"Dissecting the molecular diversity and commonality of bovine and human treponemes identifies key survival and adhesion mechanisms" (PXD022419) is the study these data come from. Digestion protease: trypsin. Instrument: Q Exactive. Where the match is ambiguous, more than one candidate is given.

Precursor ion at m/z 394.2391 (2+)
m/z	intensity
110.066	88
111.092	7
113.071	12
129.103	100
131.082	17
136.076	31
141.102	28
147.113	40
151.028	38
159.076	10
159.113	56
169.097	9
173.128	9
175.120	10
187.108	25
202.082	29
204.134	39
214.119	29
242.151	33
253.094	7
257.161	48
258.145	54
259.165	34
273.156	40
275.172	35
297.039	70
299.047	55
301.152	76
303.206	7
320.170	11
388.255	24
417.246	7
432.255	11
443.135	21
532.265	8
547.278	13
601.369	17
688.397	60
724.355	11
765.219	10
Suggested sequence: VSGGVIQK [0.99]
Chemical formula: C34H62N10O11
Monoisotopic mass: 786.4600 Da
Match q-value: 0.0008
Measured neutral mass: 786.464 Da
Peak annotations: y1-H2O (129.103); y1 (147.113); a2 (159.113); b2-H2O (169.097); b2 (187.108); internal-SGG (202.082); internal-GGV (214.119); y2-H2O (257.161); y2-NH3 (258.145); a4 (273.156); y2 (275.172); b4 (301.152); y3 (388.255); y6 (601.369); y7 (688.397)